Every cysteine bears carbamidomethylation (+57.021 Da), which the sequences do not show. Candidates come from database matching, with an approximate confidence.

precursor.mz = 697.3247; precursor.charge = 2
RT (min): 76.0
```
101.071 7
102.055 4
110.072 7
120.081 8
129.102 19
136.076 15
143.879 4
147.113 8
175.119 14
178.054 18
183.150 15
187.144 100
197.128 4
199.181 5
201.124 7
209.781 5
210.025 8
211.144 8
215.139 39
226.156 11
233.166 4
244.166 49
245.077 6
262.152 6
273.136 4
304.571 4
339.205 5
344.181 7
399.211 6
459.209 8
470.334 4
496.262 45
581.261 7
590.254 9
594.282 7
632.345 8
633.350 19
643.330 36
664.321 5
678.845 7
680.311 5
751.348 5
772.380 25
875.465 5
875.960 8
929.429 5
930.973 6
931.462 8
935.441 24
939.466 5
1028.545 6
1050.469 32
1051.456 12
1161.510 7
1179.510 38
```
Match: TLEDYEFPSHR, near certain
PTMs: none
Formula: C62H88N16O21
Theoretical neutral mass: 1392.6310 Da
Error: +2.8 ppm
Bonds covered: 8 of 10
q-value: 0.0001
Protein: Nicotinamide/nicotinic acid mononucleotide adenylyltransferase 1 (NMA1, Q06178)
Location: 143-153
Taxon: Saccharomyces cerevisiae
Fragment annotation:
  175.119 y1+
  399.211 y3+
  496.262 y4+
  643.330 y5+
  772.380 y6+
  935.441 y7+
  1050.469 y8+
  1179.510 y9+
  590.254 y9++
  215.139 b2+
  344.181 b3+
  459.209 b4+
  1161.510 y9-H2O+
  581.261 y9-H2O++
  197.128 b2-H2O+
  187.144 a2+
  245.077 int. ED
  102.055 E immonium
  110.072 H immonium
  120.081 F immonium
  136.076 Y immonium

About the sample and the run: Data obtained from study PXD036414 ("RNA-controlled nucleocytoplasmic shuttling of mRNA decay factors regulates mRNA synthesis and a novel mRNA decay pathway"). Sample origin: Saccharomyces cerevisiae. Recorded for this sample: treatment: anti-FLAG pull-down (bait Xrn1-FLAG); extract: SDS-PAGE in-gel tryptic digest. The protease used was trypsin. For these measurements the instrument was Q Exactive and fragmentation was done by HCD.